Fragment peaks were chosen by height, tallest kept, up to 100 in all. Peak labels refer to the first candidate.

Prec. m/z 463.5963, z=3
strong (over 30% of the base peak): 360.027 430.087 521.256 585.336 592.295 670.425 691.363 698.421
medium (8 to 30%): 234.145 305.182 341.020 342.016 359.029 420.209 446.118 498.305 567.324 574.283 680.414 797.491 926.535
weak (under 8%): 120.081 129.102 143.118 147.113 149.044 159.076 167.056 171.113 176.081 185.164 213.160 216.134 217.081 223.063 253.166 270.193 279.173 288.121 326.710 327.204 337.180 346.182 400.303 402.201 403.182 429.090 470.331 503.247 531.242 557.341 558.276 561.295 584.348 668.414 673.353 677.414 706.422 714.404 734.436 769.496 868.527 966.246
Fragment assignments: b5 at 585.336, b6 at 698.421, y6 at 592.295, a6 at 670.425, y5 at 521.256, y7 at 691.363, y4 at 420.209, b4 at 498.305, y3 at 305.182, y2 at 234.145, b5-H2O at 567.324, b7 at 797.491, y6-H2O at 574.283, b6-H2O at 680.414, y7-H2O at 673.353, a5 at 557.341, a7 at 769.496, internal VA at 171.113, b2-NH3 at 253.166, y5-H2O at 503.247, y1-H2O at 129.102, y1 at 147.113, internal IV-CO at 185.164, y2-H2O at 216.134, b2 at 270.193, internal VA-CO at 143.118, internal AS at 159.076, y4-H2O at 402.201, y7-H2O++ at 337.180, internal IV at 213.160, b8 at 868.527, internal ATN[Deamidated] at 288.121, y7++ at 346.182, y4-NH3 at 403.182, internal TN[Deamidated] at 217.081
Match: LRIDSIVATN[Deamidated]ASK
P(correct): 0.99
PTMs: deamidation on N10; Formula: C59H105N17O21; Calculated monoisotopic mass: 1387.7671 Da; Error: -0.0 ppm; Intensity explained: 70%; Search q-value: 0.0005; Measured neutral mass: 1387.767 Da; Stretches of unproven order: L1-R2, I3-D4

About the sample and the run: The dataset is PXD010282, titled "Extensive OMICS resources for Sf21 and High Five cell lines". Species listed for the study: Spodoptera frugiperda and Trichoplusia ni. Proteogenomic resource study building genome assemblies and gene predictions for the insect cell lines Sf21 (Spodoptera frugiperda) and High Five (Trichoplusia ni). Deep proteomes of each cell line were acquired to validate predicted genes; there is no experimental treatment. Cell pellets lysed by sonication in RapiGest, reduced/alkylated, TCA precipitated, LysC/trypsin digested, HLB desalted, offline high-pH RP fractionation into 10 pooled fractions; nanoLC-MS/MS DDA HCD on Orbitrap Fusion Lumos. Conditions of this sample: strain: High Five; material: cells; extract: tryptic peptides, high pH reversed-phase prefractionated; method: MaxQuant Andromeda peak list, HCD FTMS. The enzyme used for digestion was trypsin. Charge deconvolution was applied to those fragments whose charge was readable.